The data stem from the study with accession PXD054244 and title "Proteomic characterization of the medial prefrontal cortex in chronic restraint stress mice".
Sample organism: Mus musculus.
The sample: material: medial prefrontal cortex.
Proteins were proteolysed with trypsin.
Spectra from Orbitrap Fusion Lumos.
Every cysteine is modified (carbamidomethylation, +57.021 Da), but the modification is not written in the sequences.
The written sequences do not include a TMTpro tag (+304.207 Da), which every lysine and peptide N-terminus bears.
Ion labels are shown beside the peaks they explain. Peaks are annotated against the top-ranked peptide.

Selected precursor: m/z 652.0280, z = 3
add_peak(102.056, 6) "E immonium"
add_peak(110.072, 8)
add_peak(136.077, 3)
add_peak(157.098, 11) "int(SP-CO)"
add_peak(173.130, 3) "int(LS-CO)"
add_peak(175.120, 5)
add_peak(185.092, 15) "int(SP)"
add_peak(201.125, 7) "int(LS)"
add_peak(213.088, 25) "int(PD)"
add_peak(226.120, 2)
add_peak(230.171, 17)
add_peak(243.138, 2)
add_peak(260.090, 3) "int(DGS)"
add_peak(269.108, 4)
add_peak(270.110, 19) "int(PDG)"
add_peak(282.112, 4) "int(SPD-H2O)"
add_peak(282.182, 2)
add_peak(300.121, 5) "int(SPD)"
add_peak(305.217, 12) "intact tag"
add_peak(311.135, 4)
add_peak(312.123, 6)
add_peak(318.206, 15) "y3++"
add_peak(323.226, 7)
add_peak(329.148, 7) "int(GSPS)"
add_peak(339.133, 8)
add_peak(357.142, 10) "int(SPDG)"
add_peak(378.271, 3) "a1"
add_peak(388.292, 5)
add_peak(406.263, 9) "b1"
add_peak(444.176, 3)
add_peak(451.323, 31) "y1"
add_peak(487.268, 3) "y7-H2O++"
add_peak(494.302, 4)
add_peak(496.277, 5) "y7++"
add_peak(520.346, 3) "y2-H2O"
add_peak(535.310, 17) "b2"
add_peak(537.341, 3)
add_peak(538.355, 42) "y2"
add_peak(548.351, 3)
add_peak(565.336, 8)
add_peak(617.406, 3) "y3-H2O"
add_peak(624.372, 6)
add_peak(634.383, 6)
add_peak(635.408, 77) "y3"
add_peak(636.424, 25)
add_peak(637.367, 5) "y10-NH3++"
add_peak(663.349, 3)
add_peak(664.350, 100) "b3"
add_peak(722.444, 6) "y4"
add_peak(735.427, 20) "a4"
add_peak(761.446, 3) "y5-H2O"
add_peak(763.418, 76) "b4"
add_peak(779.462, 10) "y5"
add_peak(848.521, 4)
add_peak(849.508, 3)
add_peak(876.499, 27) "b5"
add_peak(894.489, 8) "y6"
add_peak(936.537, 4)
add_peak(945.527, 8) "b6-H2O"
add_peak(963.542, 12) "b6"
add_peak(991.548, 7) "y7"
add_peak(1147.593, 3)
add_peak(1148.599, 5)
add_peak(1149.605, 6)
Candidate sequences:
1. TEEVLSPDGSPSK | 99%
Mods: only the fixed ones; Chemical formula: C72[13C]14H142N16[15N]4O30; Theoretical neutral mass: 1953.0552 Da